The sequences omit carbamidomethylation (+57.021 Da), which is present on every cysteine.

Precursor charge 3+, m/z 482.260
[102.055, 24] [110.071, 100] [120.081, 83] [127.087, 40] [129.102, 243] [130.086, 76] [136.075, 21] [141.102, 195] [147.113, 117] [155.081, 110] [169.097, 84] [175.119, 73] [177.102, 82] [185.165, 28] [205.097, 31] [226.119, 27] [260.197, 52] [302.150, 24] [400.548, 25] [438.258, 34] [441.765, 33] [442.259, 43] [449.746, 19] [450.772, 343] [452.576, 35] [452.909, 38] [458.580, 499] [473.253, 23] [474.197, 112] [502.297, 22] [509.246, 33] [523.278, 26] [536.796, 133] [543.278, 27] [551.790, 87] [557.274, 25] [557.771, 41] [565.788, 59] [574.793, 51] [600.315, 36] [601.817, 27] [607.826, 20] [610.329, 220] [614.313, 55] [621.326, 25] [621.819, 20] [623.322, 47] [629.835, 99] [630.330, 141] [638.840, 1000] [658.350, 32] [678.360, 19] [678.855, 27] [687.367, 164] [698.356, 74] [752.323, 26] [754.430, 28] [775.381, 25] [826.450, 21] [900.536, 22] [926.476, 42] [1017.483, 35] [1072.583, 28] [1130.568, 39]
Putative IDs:
- APGFGDNRKNQLK (0.99)
Calculated monoisotopic mass: 1443.7583 Da
Explained intensity: 75%
Cleavages seen: 8 of 12
Organism: Homo sapiens
Precursor neutral mass: 1443.758 Da
Order not fixed by the main ion series: G5-D6, N7-K9, N10-Q11
Peaks accounted for: 638.840 y11++, 458.580 y12+++, 450.772 y7++, 129.102 y1-H2O+, 610.329 y10++, 141.102 a2+, 687.367 y12++, 630.330 y11-NH3++, 536.796 y9++, 147.113 y1+, 474.197 int PGFGD, 155.081 int PG, 629.835 y11-H2O++, 169.097 b2+, 120.081 imm. F, 177.102 int GF-CO, 130.086 y1-NH3+, 260.197 y2+, 442.259 y7-NH3++, 127.087 int PG-CO, 205.097 int GF, 1072.583 y9+, 678.855 y12-NH3++, 601.817 y10-NH3++, 226.119 b3+, 302.150 int PGF, 502.297 y4+, 900.536 y7+, 678.360 y12-H2O++

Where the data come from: Derived from Homo sapiens. Recorded for this sample: material: right atrium biopsy; clinical group: mitral valve regurgitation; fraction: 2. Cleavage enzyme: trypsin. Fragmentation by HCD; spectra measured on Q Exactive.